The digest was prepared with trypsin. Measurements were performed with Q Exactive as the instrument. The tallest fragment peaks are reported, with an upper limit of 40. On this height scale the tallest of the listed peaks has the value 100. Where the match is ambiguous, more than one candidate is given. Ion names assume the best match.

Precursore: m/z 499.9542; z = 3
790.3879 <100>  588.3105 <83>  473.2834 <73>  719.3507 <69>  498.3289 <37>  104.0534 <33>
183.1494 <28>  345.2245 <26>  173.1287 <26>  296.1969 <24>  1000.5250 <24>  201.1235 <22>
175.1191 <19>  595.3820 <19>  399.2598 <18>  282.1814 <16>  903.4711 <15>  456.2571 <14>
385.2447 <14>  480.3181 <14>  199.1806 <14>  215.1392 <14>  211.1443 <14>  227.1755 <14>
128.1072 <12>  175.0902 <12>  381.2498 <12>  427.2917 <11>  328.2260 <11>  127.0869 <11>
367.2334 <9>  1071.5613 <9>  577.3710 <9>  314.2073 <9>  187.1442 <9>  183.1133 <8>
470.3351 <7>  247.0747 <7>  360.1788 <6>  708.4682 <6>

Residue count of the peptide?
14 residues in total.

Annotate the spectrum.
175.1191: y1 +R | 345.2245: y3 +GL | 473.2834: y4 +Q | 588.3105: y5 +D | 719.3507: y6 +M | 360.1788: y6++ | 790.3879: y7 +A | 903.4711: y8 +I | 1000.5250: y9 +P | 1071.5613: y10 +A | 201.1235: b2 +VT | 314.2073: b3 +L | 427.2917: b4 +I | 498.3289: b5 +A | 595.3820: b6 +P | 708.4682: b7 +I | 456.2571: y4-NH3 | 183.1133: b2-H2O | 296.1969: b3-H2O | 480.3181: b5-H2O | 577.3710: b6-H2O | 173.1287: a2 | 470.3351: a5 | 183.1494: internal-PI-CO | 187.1442: internal-TL-CO | 199.1806: internal-LI-CO | 211.1443: internal-PI | 215.1392: internal-TL | 227.1755: internal-LI | 247.0747: internal-MD | 282.1814: internal-IAP | 328.2260: internal-TLI | 399.2598: internal-TLIA | 104.0534: imm(M)

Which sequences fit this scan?
  VTLIAPIAMDQGLR | 99%

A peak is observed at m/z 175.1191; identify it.
The peak at m/z 175.1191 is y1: the last residue (R), charge 1+.